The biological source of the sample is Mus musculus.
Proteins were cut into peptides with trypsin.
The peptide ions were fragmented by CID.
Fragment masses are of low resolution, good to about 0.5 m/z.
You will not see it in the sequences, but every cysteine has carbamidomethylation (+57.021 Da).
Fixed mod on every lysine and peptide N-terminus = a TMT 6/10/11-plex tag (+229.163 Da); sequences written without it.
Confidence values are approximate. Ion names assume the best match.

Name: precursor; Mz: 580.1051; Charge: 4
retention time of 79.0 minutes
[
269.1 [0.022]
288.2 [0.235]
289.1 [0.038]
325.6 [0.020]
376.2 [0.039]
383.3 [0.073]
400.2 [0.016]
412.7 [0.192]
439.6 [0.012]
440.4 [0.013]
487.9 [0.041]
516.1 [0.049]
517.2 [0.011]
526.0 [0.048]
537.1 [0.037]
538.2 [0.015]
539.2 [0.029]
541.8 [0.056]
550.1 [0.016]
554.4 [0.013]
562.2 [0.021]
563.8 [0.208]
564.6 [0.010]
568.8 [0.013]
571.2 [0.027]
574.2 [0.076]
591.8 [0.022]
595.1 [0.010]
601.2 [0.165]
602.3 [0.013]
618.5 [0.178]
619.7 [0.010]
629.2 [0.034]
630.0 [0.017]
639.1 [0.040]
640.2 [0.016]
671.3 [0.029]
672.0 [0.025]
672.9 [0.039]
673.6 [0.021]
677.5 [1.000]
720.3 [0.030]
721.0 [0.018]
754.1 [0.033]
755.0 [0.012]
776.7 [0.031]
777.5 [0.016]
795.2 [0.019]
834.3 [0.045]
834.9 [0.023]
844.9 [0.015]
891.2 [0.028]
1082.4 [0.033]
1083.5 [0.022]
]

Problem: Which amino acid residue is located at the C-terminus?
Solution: That is arginine (R).

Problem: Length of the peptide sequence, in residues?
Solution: Length: 16 residues.

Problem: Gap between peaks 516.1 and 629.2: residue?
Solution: Gap of 113.1 observed, consistent with residue mass 113.1 for leucine or isoleucine (L/I).

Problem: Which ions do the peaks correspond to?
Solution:
288.2	y2
516.1	y4
629.2	y5
1082.4	y9
541.8	y9 2+
720.3	y10 2+
776.7	y11 2+
834.3	y12 2+
537.1	b3
269.1	b3 2+
618.5	b7 2+
563.8	b11 3+
601.2	b12 3+
677.5	b14 3+
517.2	y4 isotope
538.2	b3 isotope
630.0	y5 isotope
1083.5	y9 isotope

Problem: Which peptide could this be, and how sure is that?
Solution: VAHLDIKPENLLIDLR (99%)

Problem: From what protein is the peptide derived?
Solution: Kalirin (Kalrn, A2CG49), residues 2771 to 2786.

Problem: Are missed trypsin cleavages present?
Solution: No, none.

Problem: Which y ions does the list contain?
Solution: y2, y4, y5, y9, y10, y11 and y12.